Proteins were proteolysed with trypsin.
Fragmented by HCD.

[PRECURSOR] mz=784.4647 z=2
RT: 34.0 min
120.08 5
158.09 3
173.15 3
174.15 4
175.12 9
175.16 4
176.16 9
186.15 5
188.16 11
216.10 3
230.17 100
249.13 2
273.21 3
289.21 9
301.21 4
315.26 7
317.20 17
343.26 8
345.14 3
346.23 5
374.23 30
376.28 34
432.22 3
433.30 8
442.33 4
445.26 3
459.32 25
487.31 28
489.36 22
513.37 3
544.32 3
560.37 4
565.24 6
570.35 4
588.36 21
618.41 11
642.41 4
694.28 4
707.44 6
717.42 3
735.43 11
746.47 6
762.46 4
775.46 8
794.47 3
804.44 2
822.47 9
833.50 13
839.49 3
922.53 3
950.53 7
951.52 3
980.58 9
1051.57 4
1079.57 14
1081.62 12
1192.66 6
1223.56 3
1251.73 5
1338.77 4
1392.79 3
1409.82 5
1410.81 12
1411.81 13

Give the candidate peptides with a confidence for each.
1. (+229.16)-SGITFSQELK(+229.16) (confidence 99%)

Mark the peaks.
120.08 immonium F
216.10 SQ internal
230.17 whole tag
249.13 TF internal
289.21 a1
317.20 b1
345.14 SQE internal
346.23 a2
374.23 b2
376.28 y1
459.32 a3
487.31 b3
489.36 y2
560.37 a4
570.35 b4-18
588.36 b4
618.41 y3
707.44 a5
717.42 b5-18
735.43 b5
746.47 y4
775.46 p-18(2+)
794.47 a6
822.47 b6
833.50 y5
922.53 a7
950.53 b7
980.58 y6
1051.57 a8
1079.57 b8
1081.62 y7
1192.66 b9
1251.73 y9

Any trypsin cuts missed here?
The peptide contains none.